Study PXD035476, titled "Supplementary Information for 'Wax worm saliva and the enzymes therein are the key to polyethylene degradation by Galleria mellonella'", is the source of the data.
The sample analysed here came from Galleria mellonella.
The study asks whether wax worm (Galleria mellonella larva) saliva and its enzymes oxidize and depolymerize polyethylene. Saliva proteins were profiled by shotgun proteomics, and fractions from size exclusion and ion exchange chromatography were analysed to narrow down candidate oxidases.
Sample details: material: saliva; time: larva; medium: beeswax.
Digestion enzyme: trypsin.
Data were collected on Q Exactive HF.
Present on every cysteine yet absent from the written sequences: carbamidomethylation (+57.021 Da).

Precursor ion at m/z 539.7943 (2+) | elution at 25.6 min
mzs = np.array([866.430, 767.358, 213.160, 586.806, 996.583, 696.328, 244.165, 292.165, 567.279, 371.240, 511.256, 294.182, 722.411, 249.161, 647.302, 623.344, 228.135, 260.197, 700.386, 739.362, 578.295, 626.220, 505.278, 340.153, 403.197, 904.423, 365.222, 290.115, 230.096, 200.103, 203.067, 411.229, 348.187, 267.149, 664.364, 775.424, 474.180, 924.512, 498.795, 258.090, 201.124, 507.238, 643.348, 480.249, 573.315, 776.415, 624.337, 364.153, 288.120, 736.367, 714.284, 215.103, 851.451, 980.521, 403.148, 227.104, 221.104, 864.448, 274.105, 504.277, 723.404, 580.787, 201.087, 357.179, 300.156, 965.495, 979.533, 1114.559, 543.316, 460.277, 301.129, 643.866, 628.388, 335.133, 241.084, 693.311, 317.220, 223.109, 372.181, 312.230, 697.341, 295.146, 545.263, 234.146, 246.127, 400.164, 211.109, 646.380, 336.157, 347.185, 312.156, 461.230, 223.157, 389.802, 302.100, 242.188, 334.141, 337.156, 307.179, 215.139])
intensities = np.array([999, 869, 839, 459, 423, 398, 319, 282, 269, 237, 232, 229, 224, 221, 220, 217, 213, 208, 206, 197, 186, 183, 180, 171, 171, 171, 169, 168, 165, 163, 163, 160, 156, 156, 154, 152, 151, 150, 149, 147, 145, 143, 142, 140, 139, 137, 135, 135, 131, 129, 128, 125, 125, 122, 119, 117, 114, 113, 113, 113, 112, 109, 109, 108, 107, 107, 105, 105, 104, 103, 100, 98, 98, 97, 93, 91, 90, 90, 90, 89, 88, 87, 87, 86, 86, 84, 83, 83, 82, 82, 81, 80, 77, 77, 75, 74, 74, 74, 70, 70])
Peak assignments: 294.18 = y(2), 365.22 = y(3), 480.25 = y(4), 567.28 = y(5), 696.33 = y(6), 767.36 = y(7), 866.43 = y(8), 213.16 = b(2), 312.23 = b(3), 348.19 = y(3)-NH3, 340.15 = y(6)-NH3(2+), 274.11 = internal SDA, 288.12 = internal AES, 300.16 = internal VAE, 334.14 = internal DAF, 403.15 = internal AESD
Possible peptides:
#1 VLVAESDAFK: secure
PTMs: none
Formula: C49H79N11O16
Calculated mass: 1077.5706 Da
Precursor error: +3.2 ppm
Backbone bonds with an ion: 7 of 9
Taxon: Galleria mellonella
Measured neutral mass: 1077.574 Da
Order taken from the database: V1-L2, F9-K10